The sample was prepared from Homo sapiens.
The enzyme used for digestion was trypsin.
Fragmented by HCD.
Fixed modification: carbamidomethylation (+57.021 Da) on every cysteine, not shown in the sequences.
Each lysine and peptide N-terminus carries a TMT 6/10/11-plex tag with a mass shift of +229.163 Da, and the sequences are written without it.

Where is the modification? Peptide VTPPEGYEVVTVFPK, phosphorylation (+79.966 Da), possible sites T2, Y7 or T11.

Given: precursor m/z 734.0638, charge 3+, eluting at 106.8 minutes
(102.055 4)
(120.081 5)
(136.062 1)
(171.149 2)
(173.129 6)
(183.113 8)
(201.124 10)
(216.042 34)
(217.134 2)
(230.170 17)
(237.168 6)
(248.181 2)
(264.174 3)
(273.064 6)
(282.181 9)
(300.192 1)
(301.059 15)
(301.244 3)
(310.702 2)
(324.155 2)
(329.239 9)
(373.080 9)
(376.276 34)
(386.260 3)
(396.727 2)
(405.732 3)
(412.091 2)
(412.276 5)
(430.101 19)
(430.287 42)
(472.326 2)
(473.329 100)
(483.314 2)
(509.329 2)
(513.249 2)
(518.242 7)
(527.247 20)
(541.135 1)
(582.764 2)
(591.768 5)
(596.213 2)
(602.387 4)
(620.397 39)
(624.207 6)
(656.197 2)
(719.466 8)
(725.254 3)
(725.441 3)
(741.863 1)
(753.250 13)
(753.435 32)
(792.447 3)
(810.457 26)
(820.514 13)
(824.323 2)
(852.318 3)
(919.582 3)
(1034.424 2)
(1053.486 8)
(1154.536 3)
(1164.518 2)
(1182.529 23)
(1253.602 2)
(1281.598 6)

For y5 at 820.514, b7 at 1053.486 and b8 at 1182.529, Y7 gives a match and placement on T11 gives none. The assignment to Y7 agrees with b2 at 430.287, b5 at 753.435 and b6 at 810.457, while the assignment to T2 does not. The modified residue is Y7: VTPPEGY(ph)EVVTVFPK.

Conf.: very strong
Peaks accounted for:
102.055  imm(E)
120.081  imm(F)
173.129  VT-CO internal
183.113  VT-H2O internal
201.124  VT internal
216.042  imm(Y(ph))
230.170  whole tag
237.168  y2++
273.064  GY(ph)-CO internal
282.181  VVT-H2O internal
300.192  VVT internal
301.059  GY(ph) internal
301.244  a1
310.702  y3++
324.155  PPE internal
329.239  b1
373.080  Y(ph)E internal
376.276  y1
412.091  EGY(ph)-H2O internal
412.276  b2-H2O
430.101  EGY(ph) internal
430.287  b2
473.329  y2
509.329  b3-H2O
602.387  y3-H2O
620.397  y3
624.207  PPEGY(ph) internal
656.197  PEGY(ph)E internal
719.466  y4
725.441  a5
753.250  PPEGY(ph)E internal
753.435  b5
792.447  b6-H2O
810.457  b6
820.514  y5
919.582  y6
1053.486  b7
1154.536  a8
1164.518  b8-H2O
1182.529  b8
1253.602  a9
1281.598  b9